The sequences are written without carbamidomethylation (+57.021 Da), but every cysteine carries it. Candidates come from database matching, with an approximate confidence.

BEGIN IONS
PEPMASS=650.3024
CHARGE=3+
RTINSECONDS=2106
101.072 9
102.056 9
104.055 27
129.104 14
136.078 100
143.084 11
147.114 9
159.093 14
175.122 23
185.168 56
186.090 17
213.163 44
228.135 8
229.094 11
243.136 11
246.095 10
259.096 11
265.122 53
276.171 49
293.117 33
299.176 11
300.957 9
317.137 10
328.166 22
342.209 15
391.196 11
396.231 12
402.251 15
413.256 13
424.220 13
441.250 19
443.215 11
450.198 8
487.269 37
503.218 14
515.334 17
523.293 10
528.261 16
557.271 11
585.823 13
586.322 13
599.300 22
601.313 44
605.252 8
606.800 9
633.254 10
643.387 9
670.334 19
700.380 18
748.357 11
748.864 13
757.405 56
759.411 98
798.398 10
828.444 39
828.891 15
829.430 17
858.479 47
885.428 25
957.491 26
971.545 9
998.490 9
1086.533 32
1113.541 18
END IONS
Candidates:
* YENNESVDLSQAAHDTR [99%]
Molecular formula: C79H121N25O33
Calculated mass: 1947.8559 Da
Precursor error: +15.1 ppm
Share of listed intensity explained: 33%
Cleavages seen: 12 of 16
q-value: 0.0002
Observed mass: 1947.885 Da
Fragment ions:
Q immonium: 101.07
E immonium: 102.06
Y immonium: 136.08
y1: 175.12
a2: 265.12
y2: 276.17
b2: 293.12
y3: 391.20
y8^2: 443.22
y4: 528.26
y10^2: 557.27
y5: 599.30
y11^2: 606.80
y6: 670.33
y7: 798.40
y15^2: 828.89
y8: 885.43
y9: 998.49
y10: 1113.54

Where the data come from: Experimental condition: material: bacterial cells; medium: meat simulation medium; time: exponential growth phase. Digestion of the proteins employed trypsin. Peptides were fragmented with HCD and the spectra were recorded on Q Exactive HF-X.